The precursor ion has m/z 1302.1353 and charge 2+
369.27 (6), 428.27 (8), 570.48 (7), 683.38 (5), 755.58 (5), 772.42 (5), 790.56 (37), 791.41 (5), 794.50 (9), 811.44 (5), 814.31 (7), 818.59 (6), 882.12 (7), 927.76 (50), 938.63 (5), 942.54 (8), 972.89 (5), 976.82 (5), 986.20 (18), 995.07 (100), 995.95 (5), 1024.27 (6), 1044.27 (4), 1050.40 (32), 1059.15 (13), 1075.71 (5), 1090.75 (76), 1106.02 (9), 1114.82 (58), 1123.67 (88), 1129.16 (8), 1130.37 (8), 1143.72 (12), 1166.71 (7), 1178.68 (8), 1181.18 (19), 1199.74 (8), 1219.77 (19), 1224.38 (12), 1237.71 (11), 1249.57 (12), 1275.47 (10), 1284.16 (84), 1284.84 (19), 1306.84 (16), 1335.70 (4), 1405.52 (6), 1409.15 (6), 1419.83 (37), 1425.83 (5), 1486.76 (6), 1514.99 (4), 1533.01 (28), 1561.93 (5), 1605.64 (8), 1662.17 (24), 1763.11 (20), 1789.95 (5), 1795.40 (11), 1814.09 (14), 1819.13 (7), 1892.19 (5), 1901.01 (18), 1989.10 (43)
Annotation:
y4: 428.27
y7: 790.56
y7 M+1: 791.41
y15(2+): 882.12
y8: 927.76
b8: 942.54
y17-H2O(2+): 986.20
y17(2+): 995.07
y18-H2O(2+): 1050.40
y18(2+): 1059.15
y9: 1090.75
y19-H2O(2+): 1114.82
y19(2+): 1123.67
b10-H2O: 1166.71
y20(2+): 1181.18
y10: 1219.77
y21(2+): 1237.71
y11: 1306.84
y12: 1419.83
y13-H2O: 1514.99
y13: 1533.01
y14: 1662.17
y15: 1763.11
b15: 1814.09
y16: 1892.19
b16: 1901.01
y17: 1989.10
Likeliest peptide: EIDEQPETELLSEYHSFKPVGR
Conf.: 99%
Monoisotopic mass: 2602.2551 Da
Precursor mass error: +0.4 ppm
Share of listed intensity explained: 69%
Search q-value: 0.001
Protein's organism: Staphylococcus aureus
Measured neutral mass: 2602.256 Da
Residues whose order the peaks leave open: F17-K18, P19-R22

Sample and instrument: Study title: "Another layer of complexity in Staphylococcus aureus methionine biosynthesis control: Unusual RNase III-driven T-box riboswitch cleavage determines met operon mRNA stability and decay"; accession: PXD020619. The biological source of the sample is Staphylococcus aureus subsp. aureus str. Newman. Sample conditions: strain: Newman; material: cells; medium: chemically defined medium without methionine; treatment: methionine addition after methionine deprivation; dose: 10 mM methionine. Digest: trypsin. Low-resolution MS/MS; allow 0.5 m/z on fragment masses.